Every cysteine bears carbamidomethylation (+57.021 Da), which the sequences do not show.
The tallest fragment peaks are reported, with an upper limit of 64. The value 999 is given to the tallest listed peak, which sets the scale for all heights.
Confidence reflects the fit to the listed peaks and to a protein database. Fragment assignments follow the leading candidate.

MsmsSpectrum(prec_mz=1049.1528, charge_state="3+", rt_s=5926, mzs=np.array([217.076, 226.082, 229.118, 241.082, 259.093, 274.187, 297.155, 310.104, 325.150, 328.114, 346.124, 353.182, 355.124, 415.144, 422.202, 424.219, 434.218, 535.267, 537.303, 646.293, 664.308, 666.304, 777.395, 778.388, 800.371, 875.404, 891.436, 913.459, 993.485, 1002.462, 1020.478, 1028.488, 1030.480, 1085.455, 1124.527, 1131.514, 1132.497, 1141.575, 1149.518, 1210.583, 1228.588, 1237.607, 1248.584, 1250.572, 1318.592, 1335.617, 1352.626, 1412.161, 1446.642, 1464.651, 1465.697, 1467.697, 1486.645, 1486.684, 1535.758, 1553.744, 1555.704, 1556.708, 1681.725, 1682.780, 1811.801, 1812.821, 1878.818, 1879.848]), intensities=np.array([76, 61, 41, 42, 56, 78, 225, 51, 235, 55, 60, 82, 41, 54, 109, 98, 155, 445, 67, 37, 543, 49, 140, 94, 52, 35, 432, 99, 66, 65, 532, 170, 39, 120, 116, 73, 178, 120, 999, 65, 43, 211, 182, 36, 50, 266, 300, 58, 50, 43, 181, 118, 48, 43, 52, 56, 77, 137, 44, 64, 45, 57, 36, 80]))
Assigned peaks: 226.082 [b3] | 229.118 [int. ID] | 241.082 [int. EE-H2O] | 259.093 [int. EE] | 274.187 [y2] | 297.155 [a4] | 325.150 [b4] | 328.114 [int. SEE-H2O] | 346.124 [int. SEE] | 422.202 [b5] | 434.218 [y3] | 535.267 [y4] | 646.293 [y5-H2O] | 664.308 [y5] | 777.395 [y6] | 891.436 [y7] | 993.485 [b10] | 1002.462 [y8-H2O] | 1020.478 [y8] | 1124.527 [b11] | 1131.514 [y9-H2O] | 1132.497 [y9-NH3] | 1149.518 [y9] | 1237.607 [b12] | 1248.584 [y10] | 1318.592 [y11-NH3] | 1335.617 [y11] | 1352.626 [b13] | 1446.642 [y12-H2O] | 1464.651 [y12] | 1465.697 [b14] | 1879.848 [b18-H2O]
Putative IDs:
1) AN[Ammonia-loss]GVPLFSSHMIDLSEESVEENIETCVR, fair
Measured neutral mass: 3144.437 Da

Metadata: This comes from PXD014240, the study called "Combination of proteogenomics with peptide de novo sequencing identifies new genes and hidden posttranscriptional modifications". Sampled organism(s): Sordaria macrospora. Recorded for this sample: strain: R19027 (wild type); genotype: wild type; genome: PRJNA391581; material: mycelium; time: 7 days; medium: BMM liquid medium; method: trypsin digestion, pH 8. Proteins were subjected to digestion with trypsin.